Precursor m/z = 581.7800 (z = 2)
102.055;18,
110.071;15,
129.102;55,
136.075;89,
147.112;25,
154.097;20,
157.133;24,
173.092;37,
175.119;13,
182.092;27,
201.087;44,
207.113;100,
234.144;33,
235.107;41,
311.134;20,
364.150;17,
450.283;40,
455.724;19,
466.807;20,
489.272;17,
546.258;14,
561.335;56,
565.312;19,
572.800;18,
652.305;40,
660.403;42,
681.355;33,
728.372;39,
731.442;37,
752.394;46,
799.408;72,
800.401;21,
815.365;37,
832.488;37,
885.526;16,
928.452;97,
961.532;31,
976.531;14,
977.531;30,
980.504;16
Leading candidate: AYEAYDFRK (very high, 99%)
Mods: none
Monoisotopic mass: 1161.5455 Da
Share of listed intensity explained: 52%
Cleavages seen: 7 of 8
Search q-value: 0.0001
From protein: Isoleucine--tRNA ligase (ileS, B2UM84)
Residues: 700-708
Protein's organism: Akkermansia muciniphila
Residues the ladder does not order: F7-R8
Explained peaks: 207.113 a2, 928.452 y7, 136.075 Imm-Y, 799.408 y6, 129.102 y1-H2O, 201.087 int(EA), 235.107 b2, 450.283 y3, 728.372 y5, 173.092 int(EA-CO), 147.112 y1, 455.724 y7-H2O^2, 565.312 y4, 102.055 Imm-E, 364.150 b3, 546.258 y8^2

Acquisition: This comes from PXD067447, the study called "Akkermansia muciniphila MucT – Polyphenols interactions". Sample: Akkermansia muciniphila ATCC BAA-835. The sample: strain: MucT (ATCC BAA-835); material: cells; medium: basal medium; treatment: vehicle control; time: 12 h. Proteolysis: trypsin. For these measurements the instrument was Orbitrap Exploris 480 and fragmentation was done by HCD.